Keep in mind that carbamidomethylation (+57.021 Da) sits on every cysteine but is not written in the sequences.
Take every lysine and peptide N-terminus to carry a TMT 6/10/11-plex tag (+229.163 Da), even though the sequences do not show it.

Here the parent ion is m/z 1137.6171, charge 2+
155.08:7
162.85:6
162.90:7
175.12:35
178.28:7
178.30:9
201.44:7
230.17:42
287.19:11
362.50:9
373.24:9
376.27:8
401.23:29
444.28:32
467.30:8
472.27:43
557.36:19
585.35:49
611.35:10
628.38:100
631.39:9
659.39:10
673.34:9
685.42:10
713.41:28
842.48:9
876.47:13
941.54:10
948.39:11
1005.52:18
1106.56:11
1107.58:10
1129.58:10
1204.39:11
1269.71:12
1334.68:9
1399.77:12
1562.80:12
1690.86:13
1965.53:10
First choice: GNALQYETVQVVDSGPVLR (confidence 99%)
PTMs: only the fixed ones
Formula: C97[13C]4H165N26[15N]O32
Theoretical neutral mass: 2273.2219 Da
Precursor error: -1.0 ppm
Intensity explained: 71%
From protein: Plexin-A4 (Plxna4, Q80UG2)
Location: 464-482
Organism: Mus musculus
Neutral mass: 2273.220 Da
Order not fixed by the main ion series: V9-Q10, V12-D13, S14-L18
Assigned peaks: 175.12 = y1; 230.17 = intact tag; 287.19 = b1; 373.24 = a2; 401.23 = b2; 444.28 = a3; 467.30 = y4-NH3; 472.27 = b3; 557.36 = a4; 585.35 = b4; 611.35 = y6-NH3; 628.38 = y6; 713.41 = b5; 842.48 = y8; 876.47 = b6; 941.54 = y9; 1005.52 = b7; 1106.56 = b8; 1269.71 = y12

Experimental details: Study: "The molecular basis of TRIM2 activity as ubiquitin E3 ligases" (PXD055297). Species listed for the study: Homo sapiens and Mus musculus. Sample conditions: method: TMT isobaric labelling, high pH reversed-phase fractionation, nanoLC-MS/MS DDA; fraction: fraction 10. Enzyme used for proteolysis: trypsin. Fragmentation type: HCD.